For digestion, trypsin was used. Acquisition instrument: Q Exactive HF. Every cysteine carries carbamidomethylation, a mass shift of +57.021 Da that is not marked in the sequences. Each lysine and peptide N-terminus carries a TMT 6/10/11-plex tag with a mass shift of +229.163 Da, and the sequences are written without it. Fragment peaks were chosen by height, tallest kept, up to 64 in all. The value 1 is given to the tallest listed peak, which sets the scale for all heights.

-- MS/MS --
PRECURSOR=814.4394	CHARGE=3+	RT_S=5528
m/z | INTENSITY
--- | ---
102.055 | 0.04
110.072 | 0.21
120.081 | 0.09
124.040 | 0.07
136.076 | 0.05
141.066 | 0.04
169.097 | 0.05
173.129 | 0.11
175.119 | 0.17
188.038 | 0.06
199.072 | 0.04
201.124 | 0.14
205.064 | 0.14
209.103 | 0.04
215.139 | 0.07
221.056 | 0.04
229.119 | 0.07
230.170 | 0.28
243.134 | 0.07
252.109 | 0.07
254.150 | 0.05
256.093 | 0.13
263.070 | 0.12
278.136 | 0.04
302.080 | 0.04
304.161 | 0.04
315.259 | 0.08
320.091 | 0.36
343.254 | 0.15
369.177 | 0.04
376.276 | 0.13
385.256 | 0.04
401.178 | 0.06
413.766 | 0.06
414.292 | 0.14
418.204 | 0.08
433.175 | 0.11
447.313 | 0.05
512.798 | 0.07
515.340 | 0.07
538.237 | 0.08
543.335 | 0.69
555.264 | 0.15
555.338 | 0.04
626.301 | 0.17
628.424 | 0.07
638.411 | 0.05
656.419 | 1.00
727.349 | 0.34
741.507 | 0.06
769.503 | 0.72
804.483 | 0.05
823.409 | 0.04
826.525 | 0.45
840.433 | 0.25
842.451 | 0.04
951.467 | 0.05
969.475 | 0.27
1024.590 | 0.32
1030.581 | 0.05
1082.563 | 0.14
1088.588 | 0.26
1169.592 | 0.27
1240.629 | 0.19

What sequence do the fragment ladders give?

With a charge of 3+, the precursor at m/z 814.4394 amounts to 2440.296 Da as a neutral molecule.

Start at 19.018 (water plus a proton) and follow the y series from the C-terminus:
y1 175.119: +156.101 = R
y2 304.161: +129.042 = E
y3 418.204: +114.043 = N
y4 555.264: +137.060 = H
y5 626.301: +71.037 = A
y6 727.349: +101.048 = T
y7 840.433: +113.084 = L/I
y8 969.475: +129.042 = E
y9 1082.563: +113.088 = L/I
y10 1169.592: +87.029 = S
y11 1240.629: +71.037 = A
Gap between the last y ion and the whole peptide (MH+): 1200.67 = residues left unassigned

Stepping through the b ions from the N-terminus, beginning from a proton (1.007):
b1 343.254: +342.247 = L/I with the terminal +229.16
b2 414.292: +71.038 = A
b3 543.335: +129.043 = E
b4 656.419: +113.084 = L/I
b5 769.503: +113.084 = L/I
b6 826.525: +57.022 = G
b8 1088.588: +262.063 = a gap that fits D + M(+15.99), or M + M (order open)

Given the precursor mass, the b ion at 1088.588 and the y ion at 1240.629 break bonds that are 113.09 apart: L/I

From these steps alone: LAELLG[gap 262.063]LASLELTAHNER. Mass does not tell L from I, so L stands for either.

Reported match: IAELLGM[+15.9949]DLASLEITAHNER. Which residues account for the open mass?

262.063 Da is M[+15.9949]D, whose residues add up to 262.062.
Calculated mass 2440.283 Da; observed 2440.296 Da.

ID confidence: high, 99%
Annotated peaks: 102.055 [immonium E] | 110.072 [immonium H] | 173.129 [int SL-CO] | 175.119 [y1] | 201.124 [int SL] | 205.064 [int GM[+15.9949]] | 209.103 [int AH] | 215.139 [int IT] | 229.119 [int DL] | 230.170 [whole tag] | 243.134 [int EL] | 252.109 [int HN] | 263.070 [int M[+15.9949]D] | 278.136 [y4 2+] | 304.161 [y2] | 315.259 [a1] | 320.091 [int GM[+15.9949]D] | 343.254 [b1] | 401.178 [y3-NH3] | 414.292 [b2] | 418.204 [y3] | 433.175 [int LGM[+15.9949]D] | 515.340 [a3] | 538.237 [y4-NH3] | 543.335 [b3] | 555.264 [y4] | 626.301 [y5] | 628.424 [a4] | 638.411 [b4-H2O] | 656.419 [b4] | 727.349 [y6] | 741.507 [a5] | 769.503 [b5] | 823.409 [y7-NH3] | 826.525 [b6] | 840.433 [y7] | 951.467 [y8-H2O] | 969.475 [y8] | 1024.590 [b8-CH4SO] | 1082.563 [y9] | 1088.588 [b8] | 1169.592 [y10] | 1240.629 [y11]